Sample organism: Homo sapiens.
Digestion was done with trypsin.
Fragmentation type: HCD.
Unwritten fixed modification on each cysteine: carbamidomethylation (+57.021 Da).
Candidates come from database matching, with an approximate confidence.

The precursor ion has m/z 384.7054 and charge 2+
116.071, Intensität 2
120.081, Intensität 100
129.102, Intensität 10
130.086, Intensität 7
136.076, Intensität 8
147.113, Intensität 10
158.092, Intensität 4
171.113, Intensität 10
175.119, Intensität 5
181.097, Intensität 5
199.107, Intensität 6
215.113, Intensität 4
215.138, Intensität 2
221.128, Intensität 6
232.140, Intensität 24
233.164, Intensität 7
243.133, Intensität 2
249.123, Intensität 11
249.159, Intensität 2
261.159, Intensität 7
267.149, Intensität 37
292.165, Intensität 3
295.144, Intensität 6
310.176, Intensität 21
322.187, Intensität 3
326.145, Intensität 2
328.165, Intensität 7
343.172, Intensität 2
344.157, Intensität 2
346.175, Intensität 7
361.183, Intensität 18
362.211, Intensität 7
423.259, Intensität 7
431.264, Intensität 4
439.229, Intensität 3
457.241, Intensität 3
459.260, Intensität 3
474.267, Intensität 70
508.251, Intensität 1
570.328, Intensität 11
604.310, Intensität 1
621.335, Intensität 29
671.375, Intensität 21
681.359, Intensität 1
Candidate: FFLEGR (99%)
PTMs: none; Elemental formula: C37H53N9O9; Calculated monoisotopic mass: 767.3966 Da; Bonds covered: 5 of 5; Protein's organism: Homo sapiens; Neutral mass: 767.396 Da
Annotated peaks: 175.119 -> y1 | 232.140 -> y2 | 361.183 -> y3 | 474.267 -> y4 | 621.335 -> y5 | 295.144 -> b2 | 158.092 -> y1-NH3 | 215.113 -> y2-NH3 | 343.172 -> y3-H2O | 344.157 -> y3-NH3 | 457.241 -> y4-NH3 | 604.310 -> y5-NH3 | 267.149 -> a2 | 215.138 -> LE-CO internal | 233.164 -> FL-CO internal | 243.133 -> LE internal | 261.159 -> FL internal | 120.081 -> imm(F)